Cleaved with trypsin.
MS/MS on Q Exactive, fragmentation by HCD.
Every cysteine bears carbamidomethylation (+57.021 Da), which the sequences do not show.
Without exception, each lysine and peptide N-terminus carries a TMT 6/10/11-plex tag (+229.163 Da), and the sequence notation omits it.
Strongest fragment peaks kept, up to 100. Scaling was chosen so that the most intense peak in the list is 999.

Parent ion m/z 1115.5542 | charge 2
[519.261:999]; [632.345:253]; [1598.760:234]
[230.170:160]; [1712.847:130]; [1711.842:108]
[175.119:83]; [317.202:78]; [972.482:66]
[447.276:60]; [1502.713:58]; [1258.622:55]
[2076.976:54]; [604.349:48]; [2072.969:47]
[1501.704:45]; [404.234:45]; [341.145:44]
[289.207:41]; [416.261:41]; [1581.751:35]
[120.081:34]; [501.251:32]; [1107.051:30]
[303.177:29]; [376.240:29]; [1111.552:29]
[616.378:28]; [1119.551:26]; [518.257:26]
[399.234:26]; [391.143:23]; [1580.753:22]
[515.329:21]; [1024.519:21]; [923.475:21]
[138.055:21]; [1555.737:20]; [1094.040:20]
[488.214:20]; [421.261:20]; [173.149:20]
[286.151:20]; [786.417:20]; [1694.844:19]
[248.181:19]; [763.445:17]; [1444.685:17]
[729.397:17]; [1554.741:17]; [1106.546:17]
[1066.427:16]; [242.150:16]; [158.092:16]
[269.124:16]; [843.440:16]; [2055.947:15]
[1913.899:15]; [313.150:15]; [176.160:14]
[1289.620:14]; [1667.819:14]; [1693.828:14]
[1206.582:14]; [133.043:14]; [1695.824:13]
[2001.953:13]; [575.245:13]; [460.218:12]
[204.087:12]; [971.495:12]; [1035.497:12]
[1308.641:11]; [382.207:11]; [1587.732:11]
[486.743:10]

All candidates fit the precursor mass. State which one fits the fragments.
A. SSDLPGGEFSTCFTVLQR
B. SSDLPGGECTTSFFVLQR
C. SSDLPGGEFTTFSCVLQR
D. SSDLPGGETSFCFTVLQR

A, that is, SSDLPGGEFSTCFTVLQR. The number of matched b and y ions is 25 for A, 18 for B, 21 for C and 21 for D.

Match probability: 0.99
Ions assigned: 519.261 -> b3, 632.345 -> b4, 1598.760 -> y14, 230.170 -> whole tag, 1712.847 -> y15+i, 1711.842 -> y15, 175.119 -> y1, 317.202 -> b1, 972.482 -> b8, 1502.713 -> y13+i, 1258.622 -> y10, 604.349 -> a4, 1501.704 -> y13, 404.234 -> b2, 341.145 -> internal PGGE, 289.207 -> a1, 416.261 -> y3, 1581.751 -> y14-18+i, 120.081 -> imm F, 501.251 -> b3-18, 1107.051 -> precursor-18^2+i, 303.177 -> y2, 376.240 -> a2, 1111.552 -> y9, 616.378 -> y5, 1119.551 -> b9, 399.234 -> y3-17, 1580.753 -> y14-18, 515.329 -> y4, 1024.519 -> y8, 923.475 -> y7, 488.214 -> internal PGGEF, 286.151 -> y2-17, 786.417 -> b6, 1694.844 -> y15-18+i, 763.445 -> y6, 1444.685 -> y12, 729.397 -> b5, 1106.546 -> precursor-18^2, 242.150 -> internal LQ, 158.092 -> y1-17, 843.440 -> b7, 1913.899 -> y17, 1289.620 -> b11-18, 1693.828 -> y15-18, 1206.582 -> b10, 133.043 -> imm C(cam), 575.245 -> internal PGGEFS